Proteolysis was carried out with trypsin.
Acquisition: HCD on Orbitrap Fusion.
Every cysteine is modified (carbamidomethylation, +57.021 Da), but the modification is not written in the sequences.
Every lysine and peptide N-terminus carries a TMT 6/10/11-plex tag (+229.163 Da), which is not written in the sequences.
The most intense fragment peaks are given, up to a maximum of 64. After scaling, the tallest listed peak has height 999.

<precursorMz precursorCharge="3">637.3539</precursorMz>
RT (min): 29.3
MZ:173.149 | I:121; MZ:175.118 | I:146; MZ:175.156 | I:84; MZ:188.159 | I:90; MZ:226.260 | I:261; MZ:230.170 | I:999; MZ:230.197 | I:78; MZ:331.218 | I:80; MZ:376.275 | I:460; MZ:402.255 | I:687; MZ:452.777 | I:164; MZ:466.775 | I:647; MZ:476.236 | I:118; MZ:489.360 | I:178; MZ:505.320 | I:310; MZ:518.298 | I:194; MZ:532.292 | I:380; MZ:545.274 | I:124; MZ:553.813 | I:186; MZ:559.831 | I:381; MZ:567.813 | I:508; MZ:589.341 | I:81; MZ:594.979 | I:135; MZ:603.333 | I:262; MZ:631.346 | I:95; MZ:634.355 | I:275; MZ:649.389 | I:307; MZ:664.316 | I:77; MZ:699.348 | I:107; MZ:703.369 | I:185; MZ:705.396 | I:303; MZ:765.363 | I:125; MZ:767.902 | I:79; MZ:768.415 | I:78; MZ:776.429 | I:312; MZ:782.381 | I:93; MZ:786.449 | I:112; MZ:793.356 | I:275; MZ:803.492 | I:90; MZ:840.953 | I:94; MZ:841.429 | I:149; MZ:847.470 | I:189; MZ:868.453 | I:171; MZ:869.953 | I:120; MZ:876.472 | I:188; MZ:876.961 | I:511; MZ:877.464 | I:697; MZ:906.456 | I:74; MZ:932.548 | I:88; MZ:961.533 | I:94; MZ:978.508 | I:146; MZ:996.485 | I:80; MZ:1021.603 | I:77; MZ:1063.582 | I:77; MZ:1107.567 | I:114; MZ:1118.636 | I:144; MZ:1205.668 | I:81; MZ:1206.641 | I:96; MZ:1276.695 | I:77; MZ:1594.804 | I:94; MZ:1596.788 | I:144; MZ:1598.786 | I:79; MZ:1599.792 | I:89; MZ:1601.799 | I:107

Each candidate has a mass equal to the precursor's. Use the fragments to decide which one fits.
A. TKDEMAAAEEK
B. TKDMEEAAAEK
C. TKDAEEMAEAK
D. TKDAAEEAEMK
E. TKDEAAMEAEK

Choice A, TKDEMAAAEEK. The b and y ion matches total 21 for A, 11 for B, 6 for C, 6 for D and 14 for E.

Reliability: secure, 99%
Explained peaks:
| m/z | ion |
|---|---|
| 376.275 | y1 |
| 505.320 | y2 |
| 634.355 | y3 |
| 705.396 | y4 |
| 776.429 | y5 |
| 847.470 | y6 |
| 978.508 | y7 |
| 1107.567 | y8 |
| 331.218 | b1 |
| 803.492 | b3 |
| 402.255 | b3++ |
| 932.548 | b4 |
| 466.775 | b4++ |
| 1063.582 | b5 |
| 532.292 | b5++ |
| 567.813 | b6++ |
| 1205.668 | b7 |
| 603.333 | b7++ |
| 1276.695 | b8 |
| 703.369 | b9++ |
| 767.902 | b10++ |
| 545.274 | y8-H2O++ |
| 631.346 | parent-H2O+++ |
| 230.170 | tag ion |